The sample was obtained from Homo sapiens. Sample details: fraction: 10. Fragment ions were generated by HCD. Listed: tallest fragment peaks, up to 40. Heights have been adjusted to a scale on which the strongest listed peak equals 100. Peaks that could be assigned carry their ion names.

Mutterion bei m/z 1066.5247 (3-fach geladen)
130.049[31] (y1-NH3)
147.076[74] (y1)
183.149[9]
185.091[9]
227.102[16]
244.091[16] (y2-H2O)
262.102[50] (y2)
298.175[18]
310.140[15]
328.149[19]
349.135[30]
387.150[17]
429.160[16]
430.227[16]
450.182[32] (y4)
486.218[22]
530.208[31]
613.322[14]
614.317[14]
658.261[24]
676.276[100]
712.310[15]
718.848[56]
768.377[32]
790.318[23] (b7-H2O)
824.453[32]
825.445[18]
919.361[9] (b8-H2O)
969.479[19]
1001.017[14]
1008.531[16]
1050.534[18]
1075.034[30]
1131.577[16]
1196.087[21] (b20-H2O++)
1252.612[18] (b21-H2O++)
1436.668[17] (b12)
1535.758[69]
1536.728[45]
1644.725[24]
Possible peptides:
- DLSVDYDQ[Deamidated]IRETLNPKVEEYLILSTDQ, low
- DLSVDYDQIRETLN[Deamidated]PKVEEYLILSTDQ, very low
Too few site-determining ions to place the modification firmly.
Precursor neutral mass: 3196.552 Da